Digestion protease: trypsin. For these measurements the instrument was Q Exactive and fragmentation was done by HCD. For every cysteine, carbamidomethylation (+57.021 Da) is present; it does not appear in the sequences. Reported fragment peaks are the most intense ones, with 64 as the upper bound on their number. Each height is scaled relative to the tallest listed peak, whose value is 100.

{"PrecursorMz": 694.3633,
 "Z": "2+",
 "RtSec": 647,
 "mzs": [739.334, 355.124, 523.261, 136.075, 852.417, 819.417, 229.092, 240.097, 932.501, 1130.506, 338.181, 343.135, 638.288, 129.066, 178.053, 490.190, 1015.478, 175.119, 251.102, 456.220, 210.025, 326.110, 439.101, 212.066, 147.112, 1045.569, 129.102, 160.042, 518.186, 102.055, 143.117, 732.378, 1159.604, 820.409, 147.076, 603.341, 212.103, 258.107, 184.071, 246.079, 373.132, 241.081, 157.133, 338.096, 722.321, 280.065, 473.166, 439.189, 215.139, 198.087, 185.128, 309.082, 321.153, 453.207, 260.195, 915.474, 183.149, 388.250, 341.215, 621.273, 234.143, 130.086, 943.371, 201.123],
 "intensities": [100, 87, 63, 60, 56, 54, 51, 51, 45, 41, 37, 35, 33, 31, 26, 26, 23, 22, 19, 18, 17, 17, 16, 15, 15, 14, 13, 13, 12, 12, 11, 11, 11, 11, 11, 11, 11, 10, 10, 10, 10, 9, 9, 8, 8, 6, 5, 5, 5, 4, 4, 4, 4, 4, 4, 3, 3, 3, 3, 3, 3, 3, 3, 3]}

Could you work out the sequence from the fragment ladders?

The neutral mass of the precursor (m/z 694.3633, 2+) is 1386.712 Da.

The y series is read from the C-terminus and starts from water plus a proton (19.018):
y1 147.112: +128.094 = K
y2 260.195: +113.083 = L/I
y3 388.250: +128.055 = Q
y5 603.341: +215.091 = a gap that fits N + T, or Q + S (order open)
y6 732.378: +129.037 = E
y7 819.417: +87.039 = S
y8 932.501: +113.084 = L/I
The gap from the last y ion to the whole peptide (MH+) is 455.22, which corresponds to a gap of unknown composition

b series read N-terminus first; origin at a proton (1.007):
b2 229.092: +228.085 = a gap that fits M + P, or N + N (order open)
b3 343.135: +114.043 = N
b4 456.220: +113.085 = L/I

Sequence with mass gaps: [228.085]NLLSE[215.091]QLK. L is written for L/I.

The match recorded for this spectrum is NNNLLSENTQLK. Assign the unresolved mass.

228.085 = NN (calculated 228.086)
215.091 = NT (calculated 215.091)
Its calculated mass is 1386.710 Da, and the precursor gives 1386.712.

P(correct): 99%
Ion assignments:
- 819.42: y7
- 229.09: b2
- 932.50: y8
- 343.14: b3
- 456.22: b4
- 326.11: b3-NH3
- 212.07: b2-NH3
- 147.11: y1
- 129.10: y1-H2O
- 102.06: imm E
- 732.38: y6
- 603.34: y5
- 439.19: b4-NH3
- 260.20: y2
- 915.47: y8-NH3
- 388.25: y3
- 341.22: internal NLL
- 130.09: y1-NH3